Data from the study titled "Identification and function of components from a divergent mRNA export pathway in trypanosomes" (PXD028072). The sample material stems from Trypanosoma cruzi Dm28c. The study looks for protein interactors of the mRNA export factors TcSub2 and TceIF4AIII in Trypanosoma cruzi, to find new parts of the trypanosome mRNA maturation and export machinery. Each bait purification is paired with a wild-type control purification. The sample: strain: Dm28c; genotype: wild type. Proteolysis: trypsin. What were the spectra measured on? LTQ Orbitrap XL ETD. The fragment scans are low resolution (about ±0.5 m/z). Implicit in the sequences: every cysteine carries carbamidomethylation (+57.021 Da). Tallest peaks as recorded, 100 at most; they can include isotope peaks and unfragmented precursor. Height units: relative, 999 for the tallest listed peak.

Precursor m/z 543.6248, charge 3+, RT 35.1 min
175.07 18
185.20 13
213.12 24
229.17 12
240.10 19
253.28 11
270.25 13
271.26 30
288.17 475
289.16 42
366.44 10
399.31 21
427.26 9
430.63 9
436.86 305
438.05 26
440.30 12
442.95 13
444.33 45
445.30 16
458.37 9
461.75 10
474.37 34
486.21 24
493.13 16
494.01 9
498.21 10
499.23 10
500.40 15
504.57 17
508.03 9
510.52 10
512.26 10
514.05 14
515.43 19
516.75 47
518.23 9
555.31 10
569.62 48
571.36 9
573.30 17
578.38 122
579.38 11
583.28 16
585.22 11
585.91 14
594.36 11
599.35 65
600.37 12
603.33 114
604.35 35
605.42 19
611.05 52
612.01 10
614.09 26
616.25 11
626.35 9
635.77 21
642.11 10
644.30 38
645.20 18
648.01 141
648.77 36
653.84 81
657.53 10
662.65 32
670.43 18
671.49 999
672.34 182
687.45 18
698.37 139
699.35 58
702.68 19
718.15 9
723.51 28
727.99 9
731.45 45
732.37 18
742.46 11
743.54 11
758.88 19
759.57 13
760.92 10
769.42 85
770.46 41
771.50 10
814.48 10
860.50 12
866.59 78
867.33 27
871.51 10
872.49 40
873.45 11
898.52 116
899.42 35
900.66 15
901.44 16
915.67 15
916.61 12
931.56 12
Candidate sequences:
  RLEEAVAEKEADLR (99%)
Formula: C68H117N21O25; Precursor error: -0.2 ppm; Bonds covered: 8 of 13; Order taken from the database: R1-E3, E4-A5, A11-D12, L13-R14
Fragment assignments: y2-NH3 = 271.26, y2 = 288.17, b3 = 399.31, y4 = 474.37, b10²⁺ = 578.38, b5 = 599.35, b5 iso1 = 600.37, y5 = 603.33, y5 iso1 = 604.35, b12²⁺ = 671.49, b6 = 698.37, b6 iso1 = 699.35, y6 = 731.45, y6 iso1 = 732.37, b7 = 769.42, b7 iso1 = 770.46, b8 = 898.52, b8 iso1 = 899.42